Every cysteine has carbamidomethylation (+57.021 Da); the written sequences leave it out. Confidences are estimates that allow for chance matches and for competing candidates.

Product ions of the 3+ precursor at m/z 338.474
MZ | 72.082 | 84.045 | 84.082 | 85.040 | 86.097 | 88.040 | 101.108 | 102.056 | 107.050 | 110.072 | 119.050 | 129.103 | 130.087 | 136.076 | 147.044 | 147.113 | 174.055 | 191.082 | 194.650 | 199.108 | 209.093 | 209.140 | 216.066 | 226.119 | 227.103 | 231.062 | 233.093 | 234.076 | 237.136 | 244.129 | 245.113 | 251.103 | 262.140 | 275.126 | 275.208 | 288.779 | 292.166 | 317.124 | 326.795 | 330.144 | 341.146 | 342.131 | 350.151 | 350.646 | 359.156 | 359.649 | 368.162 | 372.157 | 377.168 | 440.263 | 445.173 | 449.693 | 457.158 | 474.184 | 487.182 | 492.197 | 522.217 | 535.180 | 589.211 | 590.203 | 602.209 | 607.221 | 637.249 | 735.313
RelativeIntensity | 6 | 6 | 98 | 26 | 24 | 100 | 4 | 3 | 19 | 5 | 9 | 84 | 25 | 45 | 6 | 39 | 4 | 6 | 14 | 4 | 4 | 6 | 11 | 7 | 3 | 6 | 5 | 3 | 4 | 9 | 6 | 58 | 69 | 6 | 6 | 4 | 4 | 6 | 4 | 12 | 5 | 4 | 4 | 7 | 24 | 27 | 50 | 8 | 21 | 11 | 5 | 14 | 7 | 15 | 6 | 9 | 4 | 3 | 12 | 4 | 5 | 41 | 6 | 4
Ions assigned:
88.040 D immonium
84.082 K-17 immonium
129.103 y1-18
262.140 y2
136.076 Y immonium
147.113 y1
130.087 y1-17
359.156 y3-18
377.168 y3
244.129 y2-18
84.045 E-18 immonium
245.113 y2-17
637.249 b5
101.108 K immonium
102.056 E immonium
Plausible peptides:
1. QEYSEDDK: 90%
Mods: none | Organism: Saccharomyces cerevisiae | Measured neutral mass: 1012.400 Da

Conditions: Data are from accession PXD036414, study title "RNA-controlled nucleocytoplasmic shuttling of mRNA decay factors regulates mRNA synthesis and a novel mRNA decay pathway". This one is from Saccharomyces cerevisiae. Experimental condition: treatment: anti-FLAG pull-down (bait Xrn1-FLAG); extract: SDS-PAGE in-gel tryptic digest. Protein digestion was performed with trypsin. Instrument and fragmentation method: Q Exactive, HCD.